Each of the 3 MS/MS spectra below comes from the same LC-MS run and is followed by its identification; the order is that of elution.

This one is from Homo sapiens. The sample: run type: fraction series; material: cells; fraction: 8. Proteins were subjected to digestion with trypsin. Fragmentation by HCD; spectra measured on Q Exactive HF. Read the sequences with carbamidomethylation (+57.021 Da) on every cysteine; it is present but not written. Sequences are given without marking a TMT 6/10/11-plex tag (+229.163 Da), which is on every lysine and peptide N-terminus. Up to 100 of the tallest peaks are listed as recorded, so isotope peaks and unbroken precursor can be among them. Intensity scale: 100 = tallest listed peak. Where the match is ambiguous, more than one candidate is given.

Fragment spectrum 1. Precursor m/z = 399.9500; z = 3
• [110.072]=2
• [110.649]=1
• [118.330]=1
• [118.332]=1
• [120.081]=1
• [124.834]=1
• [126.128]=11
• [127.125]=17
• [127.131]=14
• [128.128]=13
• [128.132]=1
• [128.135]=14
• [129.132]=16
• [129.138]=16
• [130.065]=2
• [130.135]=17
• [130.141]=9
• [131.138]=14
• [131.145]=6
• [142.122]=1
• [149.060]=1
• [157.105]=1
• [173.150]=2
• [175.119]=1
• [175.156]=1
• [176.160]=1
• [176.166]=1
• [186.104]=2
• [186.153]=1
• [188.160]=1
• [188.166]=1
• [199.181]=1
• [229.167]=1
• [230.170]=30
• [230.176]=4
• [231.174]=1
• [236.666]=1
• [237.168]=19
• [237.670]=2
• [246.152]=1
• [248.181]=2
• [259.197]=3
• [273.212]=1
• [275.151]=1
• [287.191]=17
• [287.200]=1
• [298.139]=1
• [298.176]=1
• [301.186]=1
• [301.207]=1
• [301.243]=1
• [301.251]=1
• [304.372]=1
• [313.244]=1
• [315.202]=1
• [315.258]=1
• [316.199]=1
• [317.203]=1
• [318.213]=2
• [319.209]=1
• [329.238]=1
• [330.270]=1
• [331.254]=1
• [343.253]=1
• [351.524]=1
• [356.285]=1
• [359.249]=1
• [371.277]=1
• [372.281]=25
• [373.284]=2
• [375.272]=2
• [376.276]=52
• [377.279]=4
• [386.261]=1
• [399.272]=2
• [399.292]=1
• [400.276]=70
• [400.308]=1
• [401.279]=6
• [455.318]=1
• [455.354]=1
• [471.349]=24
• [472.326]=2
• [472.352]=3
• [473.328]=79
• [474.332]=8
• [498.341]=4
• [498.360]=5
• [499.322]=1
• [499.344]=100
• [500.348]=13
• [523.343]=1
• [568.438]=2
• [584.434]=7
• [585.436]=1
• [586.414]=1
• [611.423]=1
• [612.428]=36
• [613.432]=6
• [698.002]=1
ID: GLVLLPK
ID confidence: 90%
Runners-up: none
Ion assignments:
499.34	b3
473.33	y2
376.28	y1
612.43	b4
230.17	cleaved tag
372.28	a2
471.35	a3
237.17	y2^2
127.13	reporter
287.19	b1
130.14	reporter
129.13	reporter
129.14	reporter
131.14	reporter
128.14	reporter
127.13	reporter
128.13	reporter
500.35	b3 iso1
126.13	reporter
130.14	reporter
474.33	y2 iso1
584.43	a4
131.15	reporter
613.43	b4 iso1
377.28	y1 iso1
472.35	a3 iso1
259.20	a1
237.67	y2^2 iso1
373.28	a2 iso1
231.17	cleaved tag iso1
586.41	y3
585.44	a4 iso1
359.25	y1-NH3
455.32	y2-H2O
128.13	reporter

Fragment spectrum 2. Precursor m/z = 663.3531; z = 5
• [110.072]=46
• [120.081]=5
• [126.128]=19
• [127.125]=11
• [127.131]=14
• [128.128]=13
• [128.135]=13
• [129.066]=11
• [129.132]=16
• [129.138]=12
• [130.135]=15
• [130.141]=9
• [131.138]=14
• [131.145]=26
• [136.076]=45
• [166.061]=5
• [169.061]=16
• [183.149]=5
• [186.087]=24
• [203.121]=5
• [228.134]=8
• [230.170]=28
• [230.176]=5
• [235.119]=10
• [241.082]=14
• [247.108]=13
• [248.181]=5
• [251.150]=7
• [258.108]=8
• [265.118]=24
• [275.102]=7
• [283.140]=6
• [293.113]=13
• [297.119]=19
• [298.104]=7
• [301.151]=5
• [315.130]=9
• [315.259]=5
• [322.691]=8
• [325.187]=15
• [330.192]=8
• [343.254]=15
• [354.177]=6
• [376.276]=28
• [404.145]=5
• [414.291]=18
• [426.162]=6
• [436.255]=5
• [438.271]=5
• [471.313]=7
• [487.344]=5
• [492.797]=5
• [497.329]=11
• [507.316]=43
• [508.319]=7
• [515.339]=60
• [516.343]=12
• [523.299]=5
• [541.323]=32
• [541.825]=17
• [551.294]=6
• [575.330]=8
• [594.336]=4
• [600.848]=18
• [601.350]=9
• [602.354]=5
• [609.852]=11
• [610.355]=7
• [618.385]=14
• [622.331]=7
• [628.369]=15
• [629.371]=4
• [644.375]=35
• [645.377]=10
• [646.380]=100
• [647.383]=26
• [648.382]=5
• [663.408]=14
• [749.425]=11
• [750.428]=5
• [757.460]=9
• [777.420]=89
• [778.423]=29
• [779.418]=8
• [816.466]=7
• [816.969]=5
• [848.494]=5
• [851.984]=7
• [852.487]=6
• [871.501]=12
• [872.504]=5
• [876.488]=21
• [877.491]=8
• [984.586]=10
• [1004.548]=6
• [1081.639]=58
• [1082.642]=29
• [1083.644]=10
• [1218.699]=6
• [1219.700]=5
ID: LATMMVQGQEYEAGGSVIHPLNLHMK
ID confidence: 99%
Runners-up: none
Ion assignments:
646.38	b4
777.42	b5
515.34	b3
1081.64	y7
110.07	imm H
136.08	imm Y
507.32	y2
644.38	y3
541.32	y7^2
1082.64	y7 iso1
778.42	b5 iso1
230.17	cleaved tag
376.28	y1
647.38	b4 iso1
131.15	reporter
186.09	int(QG)
265.12	int(EY-CO)
876.49	b6
126.13	reporter
297.12	int(GQE-H2O)
414.29	b2
541.83	y7^2 iso1
129.13	reporter
628.37	b4-H2O
130.14	reporter
325.19	int(PLN)
343.25	b1
618.39	a4
131.14	reporter
127.13	reporter
128.13	reporter
293.11	int(EY)
128.14	reporter
129.14	reporter
871.50	y5
516.34	b3 iso1
127.13	reporter
609.85	y8^2
497.33	b3-H2O
749.43	a5
129.07	int(AG)
235.12	int(HP)
1083.64	y7 iso2
645.38	y3 iso1
984.59	y6
130.14	reporter
757.46	y4
315.13	int(GQE)
322.69	y3^2
575.33	int(PLNLH)
877.49	b6 iso1
228.13	int(VQ)
258.11	int(QE)
610.36	y8^2 iso1
851.98	y14^2
251.15	int(IH)
508.32	y2 iso1
275.10	int(EY-H2O)
816.47	y13^2
852.49	y14^2 iso1
1218.70	y8
1004.55	b7
438.27	int(PLNL)
750.43	a5 iso1
315.26	a1
436.26	y5^2
301.15	int(GGSV)
1219.70	y8 iso1
848.49	a6
816.97	y13^2 iso1
492.80	y6^2
648.38	b4 iso2
487.34	a3
872.50	y5 iso1
629.37	b4-H2O iso1

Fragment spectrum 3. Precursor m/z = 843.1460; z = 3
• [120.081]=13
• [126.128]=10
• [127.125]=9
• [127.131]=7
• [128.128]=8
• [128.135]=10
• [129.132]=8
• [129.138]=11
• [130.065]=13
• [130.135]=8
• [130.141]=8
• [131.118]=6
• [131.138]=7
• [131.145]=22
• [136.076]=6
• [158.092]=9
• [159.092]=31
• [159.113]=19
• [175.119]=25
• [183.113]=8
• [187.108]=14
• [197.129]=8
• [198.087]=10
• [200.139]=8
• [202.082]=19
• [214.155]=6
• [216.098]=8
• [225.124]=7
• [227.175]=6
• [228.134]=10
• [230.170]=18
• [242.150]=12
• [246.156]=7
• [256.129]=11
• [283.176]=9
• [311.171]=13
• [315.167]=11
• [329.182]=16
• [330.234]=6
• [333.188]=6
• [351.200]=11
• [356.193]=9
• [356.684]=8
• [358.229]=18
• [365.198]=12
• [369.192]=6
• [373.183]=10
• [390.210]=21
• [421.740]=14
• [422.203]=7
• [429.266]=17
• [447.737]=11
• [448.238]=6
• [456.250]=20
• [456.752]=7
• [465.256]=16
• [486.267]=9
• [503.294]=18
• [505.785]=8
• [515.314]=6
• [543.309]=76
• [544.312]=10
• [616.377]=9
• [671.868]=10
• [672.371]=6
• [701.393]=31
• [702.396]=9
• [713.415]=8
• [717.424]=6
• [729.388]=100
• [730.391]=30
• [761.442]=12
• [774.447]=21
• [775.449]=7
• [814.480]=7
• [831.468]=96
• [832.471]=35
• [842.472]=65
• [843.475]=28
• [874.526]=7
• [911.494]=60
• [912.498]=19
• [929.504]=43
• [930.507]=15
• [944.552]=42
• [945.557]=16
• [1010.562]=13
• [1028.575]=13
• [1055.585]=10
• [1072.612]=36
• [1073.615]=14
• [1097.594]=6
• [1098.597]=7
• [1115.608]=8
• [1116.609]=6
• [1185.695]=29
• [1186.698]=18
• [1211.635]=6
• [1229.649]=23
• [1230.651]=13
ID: QANWLSVSNIIQLGGTIIGSAR
ID confidence: 99%
Runners-up: none
Ion assignments:
729.39	b4
831.47	y9
543.31	b3
911.49	b6-H2O
929.50	b6
944.55	y10
1072.61	y11
832.47	y9 iso1
159.09	imm W
701.39	a4
730.39	b4 iso1
1185.70	y12
175.12	y1
1229.65	b9
131.15	reporter
390.21	y4
774.45	y8
159.11	int(SV-CO)
202.08	int(SN)
912.50	b6-H2O iso1
503.29	y5
230.17	cleaved tag
358.23	b1
1186.70	y12 iso1
429.27	b2
945.56	y10 iso1
329.18	int(LGGT)
930.51	b6 iso1
187.11	int(SV)
1073.62	y11 iso1
1010.56	b7-H2O
1028.58	b7
1230.65	b9 iso1
242.15	int(IQ)
315.17	int(SNI)
129.14	reporter
126.13	reporter
128.14	reporter
544.31	b3 iso1
1055.59	y11-NH3
373.18	y4-NH3
198.09	int(GGT-H2O)
228.13	int(NI)
158.09	y1-NH3
127.13	reporter
702.40	a4 iso1
356.19	int(QLGG)
616.38	y6
486.27	y5-NH3
1115.61	b8
129.13	reporter
130.14	reporter
216.10	int(GGT)
200.14	int(NI-CO)
130.14	reporter
128.13	reporter
131.14	reporter
246.16	y2
1098.60	b8-H2O iso1
775.45	y8 iso1
127.13	reporter
1211.64	b9-H2O
717.42	y7
227.18	int(II)
333.19	y3
1097.59	b8-H2O
515.31	a3
214.16	int(IQ-CO)
330.23	a1
1116.61	b8 iso1